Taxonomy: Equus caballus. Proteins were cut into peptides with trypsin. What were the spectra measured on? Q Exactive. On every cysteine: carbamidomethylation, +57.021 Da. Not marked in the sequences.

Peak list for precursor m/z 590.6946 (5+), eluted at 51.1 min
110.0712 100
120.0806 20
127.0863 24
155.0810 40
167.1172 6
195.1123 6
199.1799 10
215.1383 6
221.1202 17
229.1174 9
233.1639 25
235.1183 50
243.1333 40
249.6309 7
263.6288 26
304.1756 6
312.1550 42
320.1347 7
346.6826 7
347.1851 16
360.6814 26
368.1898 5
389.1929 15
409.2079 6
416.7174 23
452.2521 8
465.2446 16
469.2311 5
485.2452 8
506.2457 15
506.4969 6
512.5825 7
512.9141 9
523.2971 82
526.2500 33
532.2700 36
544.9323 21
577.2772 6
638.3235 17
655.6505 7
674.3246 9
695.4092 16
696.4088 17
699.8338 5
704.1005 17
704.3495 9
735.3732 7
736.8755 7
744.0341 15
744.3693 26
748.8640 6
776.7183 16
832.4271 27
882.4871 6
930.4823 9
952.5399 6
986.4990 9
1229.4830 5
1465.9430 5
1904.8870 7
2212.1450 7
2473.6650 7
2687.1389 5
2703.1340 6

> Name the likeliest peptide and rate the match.
HPPHGPPPLGPCPHGPPPHGPPPDGPPPR
Confidence: almost certain

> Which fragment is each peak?
110.07: imm(H); 523.30: y5; 235.12: b2; 312.16: b6²⁺; 155.08: GP internal; 526.25: b5; 832.43: y8; 744.37: y22³⁺+i; 263.63: b5²⁺; 360.68: b7²⁺; 127.09: GP-CO internal; 416.72: y8²⁺; 544.93: b16³⁺; 638.32: y6; 465.24: y9²⁺; 744.03: y22³⁺; 389.19: PPHG internal; 512.91: b15³⁺+i; 986.50: y10; 674.32: b20³⁺; 485.25: y10-NH3²⁺; 512.58: b15³⁺; 735.37: y7; 409.21: b8²⁺; 195.11: PP internal; 304.18: a3; 167.12: PP-CO internal; 577.28: b17³⁺; 368.19: y7²⁺; 469.23: b4

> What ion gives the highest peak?
m/z 110.0712 represents imm(H), namely the immonium ion of histidine.